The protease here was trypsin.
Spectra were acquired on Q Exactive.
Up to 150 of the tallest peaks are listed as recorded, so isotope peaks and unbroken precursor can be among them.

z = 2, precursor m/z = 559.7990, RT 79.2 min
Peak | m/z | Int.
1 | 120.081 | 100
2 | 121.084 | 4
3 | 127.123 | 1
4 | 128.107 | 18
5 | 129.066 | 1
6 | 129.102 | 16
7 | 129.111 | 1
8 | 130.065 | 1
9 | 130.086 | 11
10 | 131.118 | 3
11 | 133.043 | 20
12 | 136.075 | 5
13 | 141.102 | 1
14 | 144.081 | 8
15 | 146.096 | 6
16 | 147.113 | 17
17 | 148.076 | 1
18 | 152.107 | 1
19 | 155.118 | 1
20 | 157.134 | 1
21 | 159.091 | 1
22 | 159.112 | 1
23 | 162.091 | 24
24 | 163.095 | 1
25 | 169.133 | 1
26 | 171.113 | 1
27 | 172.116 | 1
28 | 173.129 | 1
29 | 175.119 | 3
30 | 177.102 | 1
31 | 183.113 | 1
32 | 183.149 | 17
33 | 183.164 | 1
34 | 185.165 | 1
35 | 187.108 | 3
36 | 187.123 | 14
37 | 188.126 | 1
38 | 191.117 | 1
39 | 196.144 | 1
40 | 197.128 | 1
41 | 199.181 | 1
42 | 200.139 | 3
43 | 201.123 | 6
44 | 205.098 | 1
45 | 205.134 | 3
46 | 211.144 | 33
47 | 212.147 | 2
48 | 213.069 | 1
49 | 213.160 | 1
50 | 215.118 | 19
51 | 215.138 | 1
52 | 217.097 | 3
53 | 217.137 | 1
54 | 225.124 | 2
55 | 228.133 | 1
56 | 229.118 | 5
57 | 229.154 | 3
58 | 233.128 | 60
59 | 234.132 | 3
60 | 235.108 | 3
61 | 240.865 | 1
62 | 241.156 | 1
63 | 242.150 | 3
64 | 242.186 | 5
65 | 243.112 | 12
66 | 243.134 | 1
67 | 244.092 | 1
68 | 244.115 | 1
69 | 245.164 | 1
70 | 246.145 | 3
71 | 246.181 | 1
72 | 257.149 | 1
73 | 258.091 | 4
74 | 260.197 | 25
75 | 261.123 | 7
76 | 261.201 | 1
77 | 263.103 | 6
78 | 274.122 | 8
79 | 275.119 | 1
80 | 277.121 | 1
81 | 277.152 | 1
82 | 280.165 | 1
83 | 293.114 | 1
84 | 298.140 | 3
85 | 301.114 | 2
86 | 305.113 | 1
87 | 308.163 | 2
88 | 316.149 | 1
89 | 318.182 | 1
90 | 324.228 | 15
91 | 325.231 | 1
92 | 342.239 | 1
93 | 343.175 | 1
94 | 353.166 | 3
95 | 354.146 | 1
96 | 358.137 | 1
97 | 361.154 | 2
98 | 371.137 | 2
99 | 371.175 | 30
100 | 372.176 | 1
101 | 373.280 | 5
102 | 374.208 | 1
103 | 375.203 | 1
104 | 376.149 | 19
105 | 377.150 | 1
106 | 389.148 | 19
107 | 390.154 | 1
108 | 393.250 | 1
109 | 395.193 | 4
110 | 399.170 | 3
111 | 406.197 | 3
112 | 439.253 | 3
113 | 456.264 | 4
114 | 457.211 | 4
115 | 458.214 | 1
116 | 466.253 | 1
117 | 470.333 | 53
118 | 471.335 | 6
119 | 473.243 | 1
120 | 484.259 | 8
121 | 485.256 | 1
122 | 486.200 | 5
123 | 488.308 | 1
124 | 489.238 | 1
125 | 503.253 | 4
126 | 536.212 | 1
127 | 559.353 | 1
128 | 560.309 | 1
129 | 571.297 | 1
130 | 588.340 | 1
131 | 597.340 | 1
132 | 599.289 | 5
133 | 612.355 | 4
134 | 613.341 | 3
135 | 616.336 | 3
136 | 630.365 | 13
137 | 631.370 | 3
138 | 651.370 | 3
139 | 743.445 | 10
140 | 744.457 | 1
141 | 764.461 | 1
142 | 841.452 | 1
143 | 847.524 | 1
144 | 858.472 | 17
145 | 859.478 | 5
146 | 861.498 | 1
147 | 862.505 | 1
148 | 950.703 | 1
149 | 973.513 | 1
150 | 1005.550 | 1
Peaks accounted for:
120.081	immonium F
121.084	immonium F 13C
129.102	y1-H2O
130.086	y1-NH3
133.043	immonium C(cam)
147.113	y1
183.149	int PL-CO
201.123	int DL-CO
211.144	int PL
212.147	int PL 13C
229.118	int DL
233.128	a2
234.132	a2 13C
235.108	int FD-CO
242.186	y2-H2O
243.112	b2-H2O
244.115	b2-H2O 13C
258.091	int C(+57.02)P
260.197	y2
261.123	b2
261.201	y2 13C
263.103	int FD
274.122	int LC(+57.02)
324.228	int PLL
325.231	int PLL 13C
358.137	b3-H2O
371.175	int LC(+57.02)P
372.176	int LC(+57.02)P 13C
373.280	y3
376.149	b3
377.150	b3 13C
389.148	int DLC(+57.02)
390.154	int DLC(+57.02) 13C
470.333	y4
471.335	y4 13C
484.259	int LC(+57.02)PL
486.200	int DLC(+57.02)P
489.238	b4
613.341	y5-NH3
630.365	y5
631.370	y5 13C
743.445	y6
841.452	y7-NH3
858.472	y7
859.478	y7 13C
1005.550	y8
Best candidate: (+42.01)-AFDLC(+57.02)PLLK
Match confidence: 0.90
Molecular formula: C52H83N11O14S; Theoretical neutral mass: 1117.5842 Da; Error: -0.6 ppm; Explained intensity: 71%; Bond coverage: 8 of 8; Residues the ladder does not order: none